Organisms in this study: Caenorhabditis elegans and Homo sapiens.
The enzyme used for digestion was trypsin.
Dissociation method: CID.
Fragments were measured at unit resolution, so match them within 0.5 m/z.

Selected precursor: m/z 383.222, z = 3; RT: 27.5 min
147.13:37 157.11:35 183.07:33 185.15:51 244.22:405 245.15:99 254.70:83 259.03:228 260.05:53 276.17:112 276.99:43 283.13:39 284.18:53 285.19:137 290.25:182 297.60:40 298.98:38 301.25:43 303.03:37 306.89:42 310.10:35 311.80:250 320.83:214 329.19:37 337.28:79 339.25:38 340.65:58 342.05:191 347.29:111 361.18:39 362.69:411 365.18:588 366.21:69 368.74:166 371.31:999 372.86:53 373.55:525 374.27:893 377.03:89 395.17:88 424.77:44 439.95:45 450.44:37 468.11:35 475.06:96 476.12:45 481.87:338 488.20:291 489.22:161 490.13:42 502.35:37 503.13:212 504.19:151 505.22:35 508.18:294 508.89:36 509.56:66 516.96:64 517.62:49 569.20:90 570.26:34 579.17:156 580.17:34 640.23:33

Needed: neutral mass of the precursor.
The value is 1146.644 Da, the product of (m/z − 1.00728) and 3.

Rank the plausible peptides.
LRPTTALM[Oxidation]TK
Match probability: 0.99

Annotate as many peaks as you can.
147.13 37 y(1)
157.11 35 ?
183.07 33 ?
185.15 51 ?
244.22 405 ?
245.15 99 ?
254.70 83 y(4)++
259.03 228 ?
260.05 53 ?
276.17 112 b(5)-H2O++
276.99 43 ?
283.13 39 ?
284.18 53 ?
285.19 137 b(5)++
290.25 182 y(5)++
297.60 40 ?
298.98 38 ?
301.25 43 ?
303.03 37 ?
306.89 42 ?
310.10 35 ?
311.80 250 b(6)-H2O++
320.83 214 b(6)++
329.19 37 ?
337.28 79 ?
339.25 38 ?
340.65 58 ?
342.05 191 ?
347.29 111 ?
361.18 39 ?
362.69 411 ?
365.18 588 ?
366.21 69 ?
368.74 166 ?
371.31 999 ?
372.86 53 ?
373.55 525 ?
374.27 893 ?
377.03 89 ?
395.17 88 y(3)
424.77 44 ?
439.95 45 ?
450.44 37 ?
468.11 35 b(4)
475.06 96 ?
476.12 45 ?
481.87 338 ?
488.20 291 ?
489.22 161 ?
490.13 42 ?
502.35 37 ?
503.13 212 ?
504.19 151 ?
505.22 35 ?
508.18 294 y(4)
508.89 36 ?
509.56 66 ?
516.96 64 ?
517.62 49 ?
569.20 90 b(5)
570.26 34 b(5) iso1
579.17 156 y(5)
580.17 34 y(5) iso1
640.23 33 b(6)

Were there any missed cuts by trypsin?
Zero.

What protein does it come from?
Hydroxysteroid dehydrogenase-like protein 2 (dhs-6, Q09979, Caenorhabditis elegans), residues 383 to 392.